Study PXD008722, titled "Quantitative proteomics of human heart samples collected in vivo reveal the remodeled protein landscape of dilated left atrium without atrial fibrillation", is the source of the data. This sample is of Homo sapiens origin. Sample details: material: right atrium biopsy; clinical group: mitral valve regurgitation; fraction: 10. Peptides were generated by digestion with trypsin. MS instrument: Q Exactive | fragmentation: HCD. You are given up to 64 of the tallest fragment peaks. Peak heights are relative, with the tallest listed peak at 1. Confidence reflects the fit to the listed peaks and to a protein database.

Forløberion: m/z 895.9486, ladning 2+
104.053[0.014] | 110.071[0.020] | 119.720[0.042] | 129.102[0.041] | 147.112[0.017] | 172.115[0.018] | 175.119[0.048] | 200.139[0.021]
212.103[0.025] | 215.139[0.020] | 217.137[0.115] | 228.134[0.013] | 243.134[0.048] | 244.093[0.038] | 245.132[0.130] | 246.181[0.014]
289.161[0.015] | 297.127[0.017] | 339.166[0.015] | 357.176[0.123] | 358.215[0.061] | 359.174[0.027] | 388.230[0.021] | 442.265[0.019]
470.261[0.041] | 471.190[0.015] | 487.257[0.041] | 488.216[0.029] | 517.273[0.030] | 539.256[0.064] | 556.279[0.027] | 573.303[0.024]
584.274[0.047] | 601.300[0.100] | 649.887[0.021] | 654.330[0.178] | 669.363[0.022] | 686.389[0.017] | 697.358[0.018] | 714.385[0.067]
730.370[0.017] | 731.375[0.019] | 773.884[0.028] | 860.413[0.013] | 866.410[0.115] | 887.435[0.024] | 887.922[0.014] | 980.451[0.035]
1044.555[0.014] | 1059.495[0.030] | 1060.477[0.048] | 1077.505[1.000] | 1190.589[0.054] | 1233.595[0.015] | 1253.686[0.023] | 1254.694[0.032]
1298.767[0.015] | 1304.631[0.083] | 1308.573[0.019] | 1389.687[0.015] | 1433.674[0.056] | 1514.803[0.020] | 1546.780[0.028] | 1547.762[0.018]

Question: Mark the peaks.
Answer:
y(1)	175.119
y(2)	289.161
y(3)	388.230
y(4)	517.273
y(5)	654.330
y(7)	866.410
y(8)	980.451
y(9)	1077.505
y(9)(2+)	539.256
y(10)	1190.589
y(11)	1304.631
y(12)	1433.674
y(13)(2+)	773.884
b(2)	245.132
b(3)	358.215
b(4)	487.257
b(5)	601.300
b(6)	714.385
y(9)-H2O	1059.495
y(9)-NH3	1060.477
b(5)-NH3	584.274
b(6)-NH3	697.358
a(2)	217.137
a(5)	573.303
a(6)	686.389
precursor-NH3(2+)	887.435
int. NI-CO	200.139
int. PN	212.103
int. LE-CO	215.139
int. NI	228.134
int. LE	243.134
int. EN	244.093
int. LEN-H2O	339.166
int. LEN	357.176
int. ILEN	470.261
imm(M)	104.053
imm(H)	110.071

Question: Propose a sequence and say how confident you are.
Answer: MILENIPNPDHEVNR (confidence 0.99)